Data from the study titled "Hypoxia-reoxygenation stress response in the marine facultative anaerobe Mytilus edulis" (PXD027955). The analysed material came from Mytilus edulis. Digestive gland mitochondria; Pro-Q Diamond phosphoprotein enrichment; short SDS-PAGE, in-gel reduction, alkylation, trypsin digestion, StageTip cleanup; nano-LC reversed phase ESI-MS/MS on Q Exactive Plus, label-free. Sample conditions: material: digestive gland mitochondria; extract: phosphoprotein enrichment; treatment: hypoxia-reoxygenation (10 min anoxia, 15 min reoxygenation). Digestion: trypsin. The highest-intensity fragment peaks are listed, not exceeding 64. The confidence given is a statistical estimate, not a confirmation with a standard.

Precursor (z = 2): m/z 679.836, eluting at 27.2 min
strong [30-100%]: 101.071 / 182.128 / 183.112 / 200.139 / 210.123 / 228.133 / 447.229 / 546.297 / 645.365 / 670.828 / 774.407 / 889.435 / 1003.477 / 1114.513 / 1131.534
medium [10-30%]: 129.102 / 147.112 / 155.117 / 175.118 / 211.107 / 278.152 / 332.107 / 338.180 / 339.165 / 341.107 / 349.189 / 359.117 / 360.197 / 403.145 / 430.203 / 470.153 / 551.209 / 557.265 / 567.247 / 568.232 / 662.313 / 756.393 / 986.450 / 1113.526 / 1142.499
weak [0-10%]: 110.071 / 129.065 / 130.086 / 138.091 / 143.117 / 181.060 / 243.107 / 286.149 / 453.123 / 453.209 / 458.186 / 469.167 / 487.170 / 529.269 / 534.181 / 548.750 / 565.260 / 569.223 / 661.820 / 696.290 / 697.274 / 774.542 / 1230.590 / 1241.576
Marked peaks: 175.118 -> y1 +R; 360.197 -> y3 +GQ; 447.229 -> y4 +S; 546.297 -> y5 +V; 645.365 -> y6 +V; 774.407 -> y7 +E; 889.435 -> y8 +D; 1003.477 -> y9 +N; 1131.534 -> y10 +Q; 228.133 -> b2 +QV; 286.149 -> y2-NH3; 430.203 -> y4-NH3; 529.269 -> y5-NH3; 756.393 -> y7-H2O; 986.450 -> y9-NH3; 1113.526 -> y10-H2O; 1114.513 -> y10-NH3; 557.265 -> y10-H2O^2; 210.123 -> b2-H2O; 211.107 -> b2-NH3; 338.180 -> b3-H2O; 339.165 -> b3-NH3; 453.209 -> b4-NH3; 567.247 -> b5-H2O; 568.232 -> b5-NH3; 696.290 -> b6-H2O; 697.274 -> b6-NH3; 101.071 -> a1; 200.139 -> a2; 670.828 -> parent-H2O^2; 243.107 -> internal QN; 341.107 -> internal NDE-H2O; 359.117 -> internal NDE; 458.186 -> internal NDEV
ID: QVQNDEVVSGQR (prob. 0.99)
Mods: none; Calculated monoisotopic mass: 1357.6586 Da; Intensity explained: 74%; Bond coverage: 9 of 11; Measured neutral mass: 1357.657 Da; Stretches of unproven order: Q1-V2, G10-Q11